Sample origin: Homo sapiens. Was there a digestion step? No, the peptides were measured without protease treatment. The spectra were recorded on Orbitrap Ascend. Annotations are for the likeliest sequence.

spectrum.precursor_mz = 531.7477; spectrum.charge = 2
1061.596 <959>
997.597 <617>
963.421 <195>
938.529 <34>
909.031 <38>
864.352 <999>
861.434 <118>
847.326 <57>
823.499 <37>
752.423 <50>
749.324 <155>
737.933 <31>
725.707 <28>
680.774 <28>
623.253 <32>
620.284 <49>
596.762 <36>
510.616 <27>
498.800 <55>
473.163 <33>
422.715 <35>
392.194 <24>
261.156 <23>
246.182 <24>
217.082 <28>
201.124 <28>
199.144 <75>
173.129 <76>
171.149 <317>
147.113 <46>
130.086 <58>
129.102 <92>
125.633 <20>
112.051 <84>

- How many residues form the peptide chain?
  Length: 9 residues.

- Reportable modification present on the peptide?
  No, nothing to report.

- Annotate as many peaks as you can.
  m/z 147.11: y1
m/z 261.16: y2
m/z 392.19: y3
m/z 620.28: y5
m/z 749.32: y6
m/z 864.35: y7
m/z 963.42: y8
m/z 199.14: b2
m/z 129.10: y1-H2O
m/z 130.09: y1-NH3
m/z 847.33: y7-NH3
m/z 171.15: a2
m/z 473.16: int DENN

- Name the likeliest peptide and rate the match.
  VVDENNMNK (99%)

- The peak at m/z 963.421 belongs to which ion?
  mz=963.421; ion=y8; description=the last 8 residues (VDENNMNK), charge 1+